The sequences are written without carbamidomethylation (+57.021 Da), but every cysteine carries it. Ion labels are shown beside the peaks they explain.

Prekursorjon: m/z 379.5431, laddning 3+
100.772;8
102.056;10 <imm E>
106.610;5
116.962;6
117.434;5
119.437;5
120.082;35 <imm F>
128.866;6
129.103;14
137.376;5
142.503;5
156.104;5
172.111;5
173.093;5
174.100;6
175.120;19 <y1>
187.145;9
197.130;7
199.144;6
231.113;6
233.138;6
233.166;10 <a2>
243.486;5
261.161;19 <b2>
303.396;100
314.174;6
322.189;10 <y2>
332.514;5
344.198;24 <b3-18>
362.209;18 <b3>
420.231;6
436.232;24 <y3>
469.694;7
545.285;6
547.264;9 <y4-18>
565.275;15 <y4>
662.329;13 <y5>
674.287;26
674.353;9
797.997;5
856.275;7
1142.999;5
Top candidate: IFTLPENFR [very strong]
Modified residues: none
Elemental formula: C54H81N13O14
Explained intensity: 41%
Organism: Drosophila melanogaster

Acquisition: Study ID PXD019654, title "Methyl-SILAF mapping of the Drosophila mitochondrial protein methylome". Organism: Drosophila melanogaster. The proteins were cleaved with trypsin. Fragmentation type: HCD.